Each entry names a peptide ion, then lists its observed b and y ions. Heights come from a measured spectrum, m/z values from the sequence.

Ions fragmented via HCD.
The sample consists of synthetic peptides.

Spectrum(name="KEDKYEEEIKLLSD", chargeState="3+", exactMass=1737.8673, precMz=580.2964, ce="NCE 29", peaks={1164.542: (12, "b9"), 1075.552: (4, "y9"), 1051.458: (7, "b8"), 946.509: (13, "y8"), 922.415: (4, "b7"), 817.467: (18, "y7"), 805.893: (34, "y13++"), 803.422: (15, "b13++"), 793.373: (6, "b6"), 759.906: (40, "b12++"), 741.372: (19, "y12++"), 703.364: (46, "b11++"), 688.424: (25, "y6"), 683.859: (6, "y11++"), 664.330: (6, "b5"), 646.822: (20, "b10++"), 582.775: (13, "b9++"), 526.233: (14, "b8++"), 501.267: (23, "b4"), 461.711: (13, "b7++"), 447.245: (5, "y4"), 397.190: (10, "b6++"), 373.172: (10, "b3"), 334.161: (11, "y3"), 332.669: (2, "b5++"), 258.145: (3, "b2"), 221.077: (100, "y2"), 134.045: (49, "y1")})

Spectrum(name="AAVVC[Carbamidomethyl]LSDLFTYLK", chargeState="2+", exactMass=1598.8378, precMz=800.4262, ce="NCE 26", peaks={1457.771: (1, "y12"), 1358.702: (34, "y11"), 1259.634: (100, "y10"), 1099.603: (65, "y9"), 1076.544: (2, "b10"), 986.519: (83, "y8"), 929.476: (4, "b9"), 899.487: (23, "y7"), 816.392: (3, "b8"), 784.460: (11, "y6"), 729.389: (5, "y12++"), 701.365: (3, "b7"), 679.855: (26, "y11++"), 671.376: (15, "y5"), 630.321: (24, "y10++"), 614.333: (12, "b6"), 524.308: (17, "y4"), 501.249: (14, "b5"), 423.260: (11, "y3"), 341.218: (30, "b4"), 260.197: (10, "y2"), 242.150: (97, "b3"), 147.113: (8, "y1"), 143.081: (9, "b2")})

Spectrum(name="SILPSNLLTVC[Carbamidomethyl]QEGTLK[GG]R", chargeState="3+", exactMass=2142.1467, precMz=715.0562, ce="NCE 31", peaks={1418.742: (12, "y11"), 1305.658: (32, "y10"), 1204.610: (19, "y9"), 1105.542: (39, "y8"), 972.023: (20, "y16++"), 945.511: (20, "y7"), 915.481: (69, "y15++"), 866.954: (7, "y14++"), 823.438: (7, "y13++"), 817.453: (27, "y6"), 766.417: (4, "y12++"), 725.419: (7, "b7"), 709.875: (4, "y11++"), 688.410: (45, "y5"), 653.333: (3, "y10++"), 631.389: (11, "y4"), 553.275: (6, "y8++"), 530.341: (15, "y3"), 473.259: (4, "y7++"), 417.257: (8, "y2"), 314.207: (17, "b3"), 201.123: (100, "b2"), 175.119: (19, "y1")})

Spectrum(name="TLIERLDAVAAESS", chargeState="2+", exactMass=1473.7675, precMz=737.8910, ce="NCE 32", peaks={1282.700: (40, "b12"), 1260.643: (8, "y12"), 1153.658: (67, "b11"), 1147.559: (5, "y11"), 1082.620: (85, "b10"), 1018.516: (2, "y10"), 1011.583: (100, "b9"), 912.515: (78, "b8"), 841.478: (35, "b7"), 726.451: (5, "b6"), 613.367: (9, "b5"), 577.332: (5, "b11++"), 563.267: (2, "y6"), 541.814: (34, "b10++"), 506.295: (37, "b9++"), 464.199: (8, "y5"), 457.266: (7, "b4"), 456.761: (30, "b8++"), 421.243: (4, "b7++"), 393.162: (5, "y4"), 328.223: (3, "b3"), 322.124: (12, "y3"), 215.139: (26, "b2"), 193.082: (67, "y2"), 106.050: (19, "y1")})

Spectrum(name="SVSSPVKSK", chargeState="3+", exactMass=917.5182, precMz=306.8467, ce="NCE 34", peaks={732.425: (8, "y7"), 645.393: (7, "y6"), 558.361: (82, "y5"), 461.308: (58, "y4"), 362.240: (87, "y3"), 343.198: (14, "b7++"), 323.200: (11, "y6++"), 279.684: (100, "y5++"), 234.145: (80, "y2"), 187.108: (26, "b2"), 147.113: (51, "y1")})

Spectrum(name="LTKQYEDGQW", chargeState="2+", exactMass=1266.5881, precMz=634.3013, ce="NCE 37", peaks={1154.511: (3, "y9"), 1063.505: (6, "b9"), 1053.464: (6, "y8"), 935.447: (7, "b8"), 925.369: (2, "y7"), 878.425: (8, "b7"), 797.310: (3, "y6"), 763.398: (16, "b6"), 634.356: (18, "b5"), 471.293: (57, "b4"), 468.227: (3, "b8++"), 439.716: (2, "b7++"), 343.234: (11, "b3"), 333.156: (5, "y2"), 215.139: (24, "b2"), 205.097: (100, "y1")})

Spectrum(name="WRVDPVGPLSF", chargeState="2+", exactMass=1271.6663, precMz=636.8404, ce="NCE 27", peaks={1107.595: (12, "b10"), 1020.562: (62, "b9"), 831.425: (1, "y8"), 810.426: (100, "b7"), 753.404: (96, "b6"), 716.398: (12, "y7"), 654.336: (4, "b5"), 619.345: (2, "y6"), 557.283: (47, "b4"), 554.301: (62, "b10++"), 520.277: (40, "y5"), 510.785: (28, "b9++"), 463.255: (30, "y4"), 454.243: (82, "b8++"), 442.256: (3, "b3"), 405.716: (16, "b7++"), 366.202: (2, "y3"), 343.188: (6, "b2"), 327.672: (1, "b5++"), 253.118: (97, "y2"), 166.086: (36, "y1")})

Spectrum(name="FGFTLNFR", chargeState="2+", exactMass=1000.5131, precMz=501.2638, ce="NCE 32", peaks={854.452: (94, "y7"), 797.430: (50, "y6"), 650.362: (100, "y5"), 549.314: (56, "y4"), 453.213: (2, "b4"), 436.230: (27, "y3"), 399.219: (2, "y6++"), 352.166: (5, "b3"), 322.187: (8, "y2"), 205.097: (35, "b2"), 175.119: (9, "y1")})

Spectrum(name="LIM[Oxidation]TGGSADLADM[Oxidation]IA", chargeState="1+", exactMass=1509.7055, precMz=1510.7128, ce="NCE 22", peaks={1421.665: (100, "b14"), 1308.581: (50, "b13"), 1284.545: (32, "y13"), 1161.546: (48, "b12"), 1137.509: (26, "y12"), 1046.519: (61, "b11"), 1036.462: (24, "y11"), 979.440: (19, "y10"), 975.482: (61, "b10"), 922.419: (9, "y9"), 862.398: (41, "b9"), 835.387: (10, "y8"), 764.349: (9, "y7"), 747.371: (17, "b8"), 676.333: (7, "b7"), 649.323: (8, "y6")})

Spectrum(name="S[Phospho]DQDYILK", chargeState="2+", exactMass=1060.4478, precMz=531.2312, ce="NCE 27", peaks={894.457: (17, "y7"), 779.430: (34, "y6"), 651.371: (58, "y5"), 536.344: (27, "y4"), 390.219: (18, "y6++"), 373.281: (17, "y3"), 260.197: (76, "y2"), 147.113: (100, "y1")})